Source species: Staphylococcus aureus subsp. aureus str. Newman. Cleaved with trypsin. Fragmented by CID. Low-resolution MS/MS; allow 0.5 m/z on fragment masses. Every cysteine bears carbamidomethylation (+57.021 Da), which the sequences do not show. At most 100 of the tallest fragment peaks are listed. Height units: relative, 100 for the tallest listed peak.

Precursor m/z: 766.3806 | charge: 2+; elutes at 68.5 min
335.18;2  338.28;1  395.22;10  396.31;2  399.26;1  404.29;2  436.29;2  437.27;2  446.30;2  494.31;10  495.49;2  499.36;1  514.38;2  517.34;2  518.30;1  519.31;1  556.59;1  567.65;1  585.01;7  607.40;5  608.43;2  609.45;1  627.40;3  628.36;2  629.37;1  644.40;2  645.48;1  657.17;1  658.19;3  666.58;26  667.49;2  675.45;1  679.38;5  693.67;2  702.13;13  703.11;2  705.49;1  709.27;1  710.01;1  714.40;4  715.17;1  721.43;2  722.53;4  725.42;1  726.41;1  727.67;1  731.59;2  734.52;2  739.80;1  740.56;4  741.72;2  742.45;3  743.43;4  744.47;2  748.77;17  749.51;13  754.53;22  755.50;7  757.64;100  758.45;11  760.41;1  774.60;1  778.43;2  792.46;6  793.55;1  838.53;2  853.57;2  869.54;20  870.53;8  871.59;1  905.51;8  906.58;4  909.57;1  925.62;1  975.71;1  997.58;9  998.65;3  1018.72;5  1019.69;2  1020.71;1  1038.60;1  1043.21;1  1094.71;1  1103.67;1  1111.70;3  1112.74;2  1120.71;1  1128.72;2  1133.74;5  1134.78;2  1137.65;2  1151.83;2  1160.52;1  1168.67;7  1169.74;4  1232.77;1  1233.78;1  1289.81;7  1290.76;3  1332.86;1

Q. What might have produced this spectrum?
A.
#1 EAYGNKDFIVGYR - near certain

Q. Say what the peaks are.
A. y3 at 395.22; y4 at 494.31; y5 at 607.40; y6 at 754.53; y7 at 869.54; y8 at 997.58; y9 at 1111.70; y10 at 1168.67; y10++ at 585.01; y11++ at 666.58; y12++ at 702.13; precursor-H2O++ at 757.64; y3 13C at 396.31; y4 13C at 495.49; y5 13C at 608.43; y6 13C at 755.50; y7 13C at 870.53; y8 13C at 998.65; y9 13C at 1112.74; y10 13C at 1169.74

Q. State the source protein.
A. NADH-dependent flavin oxidoreductase (NWMN_0826, A0A0H3KBS1), residues 215 to 227.